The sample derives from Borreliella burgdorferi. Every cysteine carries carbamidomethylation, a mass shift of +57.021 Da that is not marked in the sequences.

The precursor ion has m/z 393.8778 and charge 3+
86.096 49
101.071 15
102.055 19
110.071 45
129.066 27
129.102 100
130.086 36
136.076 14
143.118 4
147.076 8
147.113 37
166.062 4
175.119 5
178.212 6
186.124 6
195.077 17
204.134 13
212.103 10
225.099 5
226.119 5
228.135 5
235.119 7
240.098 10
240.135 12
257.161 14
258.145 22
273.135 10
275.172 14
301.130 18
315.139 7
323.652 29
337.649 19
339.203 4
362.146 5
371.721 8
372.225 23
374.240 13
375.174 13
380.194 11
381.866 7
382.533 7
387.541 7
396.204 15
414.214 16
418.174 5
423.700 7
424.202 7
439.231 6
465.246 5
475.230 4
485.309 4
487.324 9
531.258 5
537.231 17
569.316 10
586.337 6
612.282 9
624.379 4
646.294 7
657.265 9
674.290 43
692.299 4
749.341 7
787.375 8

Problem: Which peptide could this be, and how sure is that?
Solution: RHVIY[Phospho]RAGK (99%)

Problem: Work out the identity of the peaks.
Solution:
- y1, 147.113
- y2, 204.134
- y3, 275.172
- y5, 674.290
- y5^2+, 337.649
- y6, 787.375
- b5, 749.341
- b5^2+, 375.174
- y1-H2O, 129.102
- y1-NH3, 130.086
- y2-H2O, 186.124
- y3-H2O, 257.161
- y3-NH3, 258.145
- y5-NH3, 657.265
- int. VIY[Phospho]R, 612.282
- imm L/I, 86.096
- imm H, 110.071
- imm Y, 136.076

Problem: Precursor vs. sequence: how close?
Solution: That is an error of +3.5 ppm, since the calculated m/z is 393.8764.

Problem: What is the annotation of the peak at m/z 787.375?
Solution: Ion y6 is the peak at m/z 787.375: the last 6 residues (IYRAGK), charge 1+.